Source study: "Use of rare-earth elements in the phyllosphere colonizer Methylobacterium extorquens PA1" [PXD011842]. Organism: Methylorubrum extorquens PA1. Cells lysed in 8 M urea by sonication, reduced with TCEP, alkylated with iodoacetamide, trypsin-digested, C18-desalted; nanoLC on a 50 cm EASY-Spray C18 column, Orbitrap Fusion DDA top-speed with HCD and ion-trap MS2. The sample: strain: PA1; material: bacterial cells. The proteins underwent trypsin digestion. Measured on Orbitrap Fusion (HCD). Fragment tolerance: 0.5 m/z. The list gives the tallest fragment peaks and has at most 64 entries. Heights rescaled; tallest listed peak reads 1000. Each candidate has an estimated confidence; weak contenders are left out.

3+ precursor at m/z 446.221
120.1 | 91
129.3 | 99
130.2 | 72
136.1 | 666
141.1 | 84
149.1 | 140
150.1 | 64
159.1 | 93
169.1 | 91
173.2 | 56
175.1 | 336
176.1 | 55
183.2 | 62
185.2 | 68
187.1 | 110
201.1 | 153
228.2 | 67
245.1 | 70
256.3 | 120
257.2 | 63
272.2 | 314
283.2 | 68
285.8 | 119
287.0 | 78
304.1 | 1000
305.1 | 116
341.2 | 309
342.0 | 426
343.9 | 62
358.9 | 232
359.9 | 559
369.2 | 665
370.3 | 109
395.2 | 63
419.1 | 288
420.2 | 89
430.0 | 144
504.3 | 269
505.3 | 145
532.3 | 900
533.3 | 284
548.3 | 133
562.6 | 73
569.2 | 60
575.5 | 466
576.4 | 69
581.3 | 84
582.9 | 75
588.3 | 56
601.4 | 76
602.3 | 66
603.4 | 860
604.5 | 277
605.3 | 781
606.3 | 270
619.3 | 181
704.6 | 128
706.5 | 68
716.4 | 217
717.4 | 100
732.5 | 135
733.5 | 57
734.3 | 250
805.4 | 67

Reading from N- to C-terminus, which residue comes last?
Arginine, i.e. R.

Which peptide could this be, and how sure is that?
RVIYAEGEDER
Assignment confidence: 99%
Alternatives: none

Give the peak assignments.
- imm. Y, 136.1
- y1, 175.1
- b3 2+, 185.2
- a2, 228.2
- b2, 256.3
- y2, 304.1
- a3, 341.2
- b3, 369.2
- b3 isotope, 370.3
- b7 2+, 395.2
- y3, 419.1
- y3 isotope, 420.2
- a4, 504.3
- b4, 532.3
- b4 isotope, 533.3
- y4, 548.3
- b5, 603.4
- b5 isotope, 604.5
- y5, 605.3
- y5 isotope, 606.3
- b6, 732.5
- b6 isotope, 733.5
- y6, 734.3
- y7, 805.4

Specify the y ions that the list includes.
y1, y2, y3, y4, y5, y6 and y7.

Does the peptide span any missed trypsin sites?
1, namely after R1.

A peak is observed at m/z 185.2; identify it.
The ion b3 2+ gives the peak at m/z 185.2; it corresponds to the first 3 residues (RVI), charge 2+.